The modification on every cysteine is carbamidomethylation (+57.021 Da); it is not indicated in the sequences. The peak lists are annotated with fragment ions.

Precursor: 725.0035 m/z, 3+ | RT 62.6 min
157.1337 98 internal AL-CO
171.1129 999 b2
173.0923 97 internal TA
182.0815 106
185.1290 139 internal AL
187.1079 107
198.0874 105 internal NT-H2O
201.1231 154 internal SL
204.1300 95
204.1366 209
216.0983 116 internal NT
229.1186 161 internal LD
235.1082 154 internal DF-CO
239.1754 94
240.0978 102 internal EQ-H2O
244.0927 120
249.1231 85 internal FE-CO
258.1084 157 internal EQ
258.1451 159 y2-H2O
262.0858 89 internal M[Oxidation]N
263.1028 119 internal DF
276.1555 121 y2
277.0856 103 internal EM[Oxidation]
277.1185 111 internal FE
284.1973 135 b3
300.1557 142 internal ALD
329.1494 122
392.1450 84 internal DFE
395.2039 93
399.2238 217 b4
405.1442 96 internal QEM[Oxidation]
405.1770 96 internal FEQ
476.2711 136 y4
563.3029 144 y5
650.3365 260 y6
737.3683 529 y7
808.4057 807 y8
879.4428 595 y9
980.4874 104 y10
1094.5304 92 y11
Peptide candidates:
1. VALDFEQEM[Oxidation]NTAASSSSLEK (prob. 0.99)
Chemical formula: C90H145N23O37S
Precursor mass error: -0.3 ppm
Intensity explained: 87%
Backbone bonds with an ion: 12 of 19

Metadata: Enzymatic digestion was performed using trypsin. Acquisition instrument: Q Exactive.